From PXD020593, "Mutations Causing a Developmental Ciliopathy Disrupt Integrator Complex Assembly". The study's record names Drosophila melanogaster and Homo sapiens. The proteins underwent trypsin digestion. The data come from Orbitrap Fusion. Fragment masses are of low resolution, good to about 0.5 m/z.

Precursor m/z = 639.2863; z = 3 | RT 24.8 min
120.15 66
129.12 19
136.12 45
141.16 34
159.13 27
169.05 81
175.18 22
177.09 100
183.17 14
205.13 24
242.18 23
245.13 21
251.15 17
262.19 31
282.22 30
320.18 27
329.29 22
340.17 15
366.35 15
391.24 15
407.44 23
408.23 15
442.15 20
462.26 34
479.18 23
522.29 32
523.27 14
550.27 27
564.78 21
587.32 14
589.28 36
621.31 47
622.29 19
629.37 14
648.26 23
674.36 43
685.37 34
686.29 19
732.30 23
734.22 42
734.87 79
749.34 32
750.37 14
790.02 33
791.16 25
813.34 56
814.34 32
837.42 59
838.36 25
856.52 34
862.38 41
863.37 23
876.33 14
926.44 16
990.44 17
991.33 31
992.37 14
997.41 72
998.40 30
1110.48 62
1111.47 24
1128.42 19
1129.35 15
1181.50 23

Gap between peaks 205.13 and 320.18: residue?
Taking the difference yields 115.05, in agreement with aspartate (D), residue mass 115.03.

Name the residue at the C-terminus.
Arginine (R).

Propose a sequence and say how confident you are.
GFDEPLEHDDLWAESR
Estimated confidence: 99%

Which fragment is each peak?
mz,ion
120.15,Imm-F
159.13,Imm-W
175.18,y1
177.09,a2
205.13,b2
245.13,y2-NH3
262.19,y2
320.18,b3
391.24,y3
462.26,y4
564.78,y9++
629.37,y10++
648.26,y5
734.22,y12++
856.52,y14++
876.33,y7
991.33,y8
992.37,y8 isotope
1128.42,y9
1129.35,y9 isotope

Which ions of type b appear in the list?
b2 and b3.

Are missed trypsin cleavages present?
None were missed.

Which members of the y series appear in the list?
y1, y2, y3, y4, y5, y7, y8, y9, y10, y12 and y14.

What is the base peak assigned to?
The m/z 177.09 peak is a2, meaning the first 2 residues (GF), charge 1+, minus CO.